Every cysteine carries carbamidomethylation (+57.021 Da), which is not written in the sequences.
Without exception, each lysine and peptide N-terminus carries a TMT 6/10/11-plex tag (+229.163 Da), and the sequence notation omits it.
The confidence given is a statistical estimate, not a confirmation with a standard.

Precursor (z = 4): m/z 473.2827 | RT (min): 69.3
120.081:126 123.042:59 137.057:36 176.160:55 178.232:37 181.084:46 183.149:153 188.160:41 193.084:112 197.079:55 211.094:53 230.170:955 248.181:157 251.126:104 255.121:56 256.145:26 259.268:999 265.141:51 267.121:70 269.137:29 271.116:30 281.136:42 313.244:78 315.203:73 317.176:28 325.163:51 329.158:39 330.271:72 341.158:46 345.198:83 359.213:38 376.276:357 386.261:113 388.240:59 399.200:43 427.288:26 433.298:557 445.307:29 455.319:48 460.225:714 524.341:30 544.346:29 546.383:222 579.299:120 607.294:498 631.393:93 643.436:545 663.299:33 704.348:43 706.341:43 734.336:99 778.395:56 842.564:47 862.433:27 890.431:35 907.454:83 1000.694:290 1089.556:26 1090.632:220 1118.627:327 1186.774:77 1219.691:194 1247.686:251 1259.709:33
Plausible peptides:
* DDFPWKPIGK 99%
PTMs: only the fixed ones
Elemental formula: C82[13C]12H143N16[15N]3O21
Calculated mass: 1889.1020 Da
Mass error: -0.1 ppm
Backbone bonds with an ion: 9 of 9
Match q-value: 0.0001
Source protein: Catalase X (katX, P94377)
Position in protein: 319-328
Neutral mass: 1889.102 Da
Order not shown by the fragments: none
Peak identities: 120.081 [imm F] | 230.170 [whole tag] | 345.198 [b1] | 376.276 [y1] | 433.298 [y2] | 455.319 [int(KP)] | 460.225 [b2] | 544.346 [int(WK)] | 546.383 [y3] | 579.299 [a3] | 607.294 [b3] | 643.436 [y4] | 704.348 [b4] | 862.433 [a5] | 890.431 [b5] | 1000.694 [y5] | 1186.774 [y6] | 1219.691 [a6] | 1247.686 [b6]

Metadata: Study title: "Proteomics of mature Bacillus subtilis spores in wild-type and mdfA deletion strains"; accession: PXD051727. This one is from Bacillus subtilis PY79. Conditions of this sample: strain: PY79; material: mature spores; extract: high pH reversed-phase peptide fraction; fraction: 6. Enzyme used for proteolysis: trypsin. Spectra from Orbitrap Fusion.